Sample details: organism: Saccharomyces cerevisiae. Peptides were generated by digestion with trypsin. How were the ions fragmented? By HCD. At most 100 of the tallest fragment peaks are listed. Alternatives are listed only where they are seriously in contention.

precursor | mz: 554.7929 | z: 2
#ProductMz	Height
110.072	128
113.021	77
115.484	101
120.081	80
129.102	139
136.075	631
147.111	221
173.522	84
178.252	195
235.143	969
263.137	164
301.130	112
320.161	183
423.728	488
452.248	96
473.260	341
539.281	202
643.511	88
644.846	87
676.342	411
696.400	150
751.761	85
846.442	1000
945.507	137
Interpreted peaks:
m/z 147.11: y1 +K
m/z 452.25: y4 +TGF
m/z 539.28: y5 +S
m/z 676.34: y6 +H
m/z 846.44: y8 +GI
m/z 423.73: y8^2
m/z 945.51: y9 +V
m/z 473.26: y9^2
m/z 263.14: b2 +YV
m/z 320.16: b3 +G
m/z 129.10: y1-H2O
m/z 235.14: a2
m/z 110.07: imm H
m/z 120.08: imm F
m/z 136.08: imm Y
Matches:
  YVGIHSTGFK [0.99]
PTMs: none | Molecular formula: C52H77N13O14 | Precursor error: -0.0 ppm | Share of listed intensity explained: 84% | Cleavages seen: 7 of 9 | Neutral mass: 1107.571 Da | Stretches of unproven order: T7-F9